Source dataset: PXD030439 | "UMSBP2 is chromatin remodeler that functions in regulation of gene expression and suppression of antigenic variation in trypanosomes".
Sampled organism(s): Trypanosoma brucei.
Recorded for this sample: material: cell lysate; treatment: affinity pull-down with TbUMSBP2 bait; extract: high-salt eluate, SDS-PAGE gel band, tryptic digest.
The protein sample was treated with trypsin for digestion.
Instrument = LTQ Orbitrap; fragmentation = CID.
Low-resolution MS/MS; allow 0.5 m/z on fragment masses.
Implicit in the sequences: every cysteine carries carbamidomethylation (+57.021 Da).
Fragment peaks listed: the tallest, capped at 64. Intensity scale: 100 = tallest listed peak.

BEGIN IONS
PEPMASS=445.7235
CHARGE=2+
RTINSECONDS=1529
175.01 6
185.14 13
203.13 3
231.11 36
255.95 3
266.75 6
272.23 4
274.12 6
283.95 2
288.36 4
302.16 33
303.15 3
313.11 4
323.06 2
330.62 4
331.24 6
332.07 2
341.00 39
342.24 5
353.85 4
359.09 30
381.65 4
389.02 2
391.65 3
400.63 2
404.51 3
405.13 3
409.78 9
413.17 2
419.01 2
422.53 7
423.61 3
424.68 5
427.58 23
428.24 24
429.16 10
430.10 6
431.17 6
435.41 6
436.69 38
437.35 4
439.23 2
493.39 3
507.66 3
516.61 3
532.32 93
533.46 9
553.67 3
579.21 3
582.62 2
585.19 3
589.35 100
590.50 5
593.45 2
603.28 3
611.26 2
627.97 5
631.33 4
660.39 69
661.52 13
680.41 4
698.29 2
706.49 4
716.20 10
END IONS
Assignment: DDAGPFLR
Probability: 0.99
PTMs: none | Elemental formula: C39H59N11O13 | Calculated mass: 889.4294 Da | Intensity explained: 67% | Bonds covered: 6 of 7 | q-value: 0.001 | Measured neutral mass: 889.432 Da
Peak identities: 203.13 [a2] | 231.11 [b2] | 274.12 [a3] | 288.36 [y2] | 302.16 [b3] | 359.09 [b4] | 428.24 [a5] | 435.41 [y3] | 436.69 [prec-H2O²⁺] | 532.32 [y4] | 533.46 [y4 M+1] | 585.19 [b6-H2O] | 589.35 [y5] | 590.50 [y5 M+1] | 603.28 [b6] | 660.39 [y6] | 661.52 [y6 M+1] | 698.29 [b7-H2O] | 716.20 [b7]